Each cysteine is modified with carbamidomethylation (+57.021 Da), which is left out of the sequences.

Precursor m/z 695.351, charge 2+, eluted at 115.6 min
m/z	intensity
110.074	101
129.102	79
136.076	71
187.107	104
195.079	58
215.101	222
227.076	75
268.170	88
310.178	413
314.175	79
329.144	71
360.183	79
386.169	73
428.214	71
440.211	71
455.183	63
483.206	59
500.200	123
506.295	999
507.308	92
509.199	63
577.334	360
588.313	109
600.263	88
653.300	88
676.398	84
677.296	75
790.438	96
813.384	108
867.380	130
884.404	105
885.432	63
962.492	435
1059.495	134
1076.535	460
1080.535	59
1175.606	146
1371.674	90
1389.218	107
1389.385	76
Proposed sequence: VDVNGDNVAPVYK
Match probability: 0.99
Mods: none | Elemental formula: C61H96N16O21 | Calculated mass: 1388.6936 Da | Measured neutral mass: 1388.687 Da | Order not shown by the fragments: V1-D2, G5-D6, P10-V11, Y12-K13
Labelled peaks:
110.074	101	?
129.102	79	y1-H2O
136.076	71	imm Y
187.107	104	a2
195.079	58	?
215.101	222	b2
227.076	75	?
268.170	88	?
310.178	413	y2
314.175	79	b3
329.144	71	internal-DVN
360.183	79	?
386.169	73	internal-DVNG
428.214	71	b4
440.211	71	?
455.183	63	?
483.206	59	?
500.200	123	?
506.295	999	y4
507.308	92	?
509.199	63	?
577.334	360	y5
588.313	109	y11²⁺
600.263	88	b6
653.300	88	?
676.398	84	y6
677.296	75	?
790.438	96	y7
813.384	108	b8
867.380	130	b9-NH3
884.404	105	b9
885.432	63	?
962.492	435	y9
1059.495	134	y10-NH3
1076.535	460	y10
1080.535	59	b11
1175.606	146	y11
1371.674	90	?
1389.218	107	?
1389.385	76	?

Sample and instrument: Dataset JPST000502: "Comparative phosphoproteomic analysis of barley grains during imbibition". Proteolytic enzyme: trypsin. MS instrument: TripleTOF 5600.